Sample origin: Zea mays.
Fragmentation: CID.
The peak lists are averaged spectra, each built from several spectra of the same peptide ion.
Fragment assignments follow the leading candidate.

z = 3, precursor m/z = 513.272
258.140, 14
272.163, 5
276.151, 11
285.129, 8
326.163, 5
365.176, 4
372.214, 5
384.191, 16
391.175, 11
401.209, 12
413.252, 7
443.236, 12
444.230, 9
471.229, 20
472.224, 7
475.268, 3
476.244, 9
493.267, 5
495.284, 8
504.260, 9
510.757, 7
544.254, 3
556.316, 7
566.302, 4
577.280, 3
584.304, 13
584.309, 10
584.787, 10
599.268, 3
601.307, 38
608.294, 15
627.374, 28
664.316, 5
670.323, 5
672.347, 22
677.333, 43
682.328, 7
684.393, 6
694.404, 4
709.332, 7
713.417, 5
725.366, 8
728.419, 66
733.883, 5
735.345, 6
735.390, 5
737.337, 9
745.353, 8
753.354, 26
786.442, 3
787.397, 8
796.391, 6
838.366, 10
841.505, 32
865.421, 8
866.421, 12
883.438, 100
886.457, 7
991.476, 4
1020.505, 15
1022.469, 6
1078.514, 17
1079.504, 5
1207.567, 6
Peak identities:
276.151  y2 +EK
391.175  y3 +D
504.260  y4 +L
601.307  y5 +P
672.347  y6 +A
883.438  y8 +PN
1020.505  y9 +H
510.757  y9++
584.304  y10++ +F
677.333  y12++ +SV
733.883  y13++ +L
272.163  b3 +ALS
866.421  b8
258.140  y2-H2O
865.421  y8-H2O
725.366  y13-NH3++
285.129  internal-FH
326.163  internal-PLD
384.191  internal-VFH
471.229  internal-SVFH
493.267  internal-PNAPL
608.294  internal-PNAPLD
472.224  internal-SVFH iso1
First choice: ALSVFHPNAPLDEK
Match confidence: 0.99
Also possible: nothing close
Theoretical neutral mass: 1536.7936 Da; Share of listed intensity explained: 50%; Order not shown by the fragments: P7-N8, E13-K14